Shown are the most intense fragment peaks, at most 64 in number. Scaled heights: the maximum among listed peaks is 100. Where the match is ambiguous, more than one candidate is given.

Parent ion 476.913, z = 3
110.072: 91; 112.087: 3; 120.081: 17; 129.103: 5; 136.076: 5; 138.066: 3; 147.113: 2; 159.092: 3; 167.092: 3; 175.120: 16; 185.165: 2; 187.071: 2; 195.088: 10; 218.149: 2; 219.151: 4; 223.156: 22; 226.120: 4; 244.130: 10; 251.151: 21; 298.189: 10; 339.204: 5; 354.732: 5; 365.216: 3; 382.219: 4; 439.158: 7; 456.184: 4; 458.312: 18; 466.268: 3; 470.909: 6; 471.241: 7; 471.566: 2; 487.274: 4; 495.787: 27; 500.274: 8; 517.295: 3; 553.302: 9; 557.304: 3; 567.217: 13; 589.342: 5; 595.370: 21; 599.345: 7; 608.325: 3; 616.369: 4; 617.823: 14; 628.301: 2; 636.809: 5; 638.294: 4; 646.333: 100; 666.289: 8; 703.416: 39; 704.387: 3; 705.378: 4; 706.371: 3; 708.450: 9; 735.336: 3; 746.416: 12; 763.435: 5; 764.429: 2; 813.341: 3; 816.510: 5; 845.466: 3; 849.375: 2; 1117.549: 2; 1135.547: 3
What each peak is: 175.120 = y1, 517.295 = y3, 616.369 = y4, 763.435 = y5, 382.219 = y5 2+, 495.787 = y7 2+, 553.302 = y8 2+, 617.823 = y9 2+, 646.333 = y10 2+, 195.088 = b2, 439.158 = b4, 567.217 = b5, 666.289 = b6, 500.274 = y3-NH3, 599.345 = y4-NH3, 746.416 = y5-NH3, 487.274 = y7-NH3 2+, 167.092 = a2, 638.294 = a6, 470.909 = parent-H2O 3+, 471.241 = parent-NH3 3+, 187.071 = internal-GE, 110.072 = H immonium, 112.087 = R-NH3 immonium, 120.081 = F immonium, 159.092 = W immonium
Potential peptides: {"HGEDQVFVWRR": 0.99}
Modifications: none | Calculated monoisotopic mass: 1427.7058 Da | Backbone bonds with an ion: 9 of 10 | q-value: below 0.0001 | Organism: Nitratidesulfovibrio vulgaris
Probably mixed in: SGVLHGLLR, charge 2, m/z 476.29; its peaks: 244.130 = b3, 458.312 = y4, 595.370 = y5, 708.450 = y6

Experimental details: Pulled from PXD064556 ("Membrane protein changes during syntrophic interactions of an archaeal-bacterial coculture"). Organisms in this study: Nitratidesulfovibrio vulgaris str. Hildenborough and Methanococcus maripaludis S2. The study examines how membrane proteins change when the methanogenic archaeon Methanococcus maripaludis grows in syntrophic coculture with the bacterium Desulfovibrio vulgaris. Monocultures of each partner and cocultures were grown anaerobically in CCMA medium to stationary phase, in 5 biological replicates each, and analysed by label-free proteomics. The sample: material: whole cells; medium: CCMA medium, anaerobic, 37 °C; time: stationary phase. The peptides result from digestion with trypsin. Instrument used: Orbitrap Exploris 480. Fragmentation used: HCD.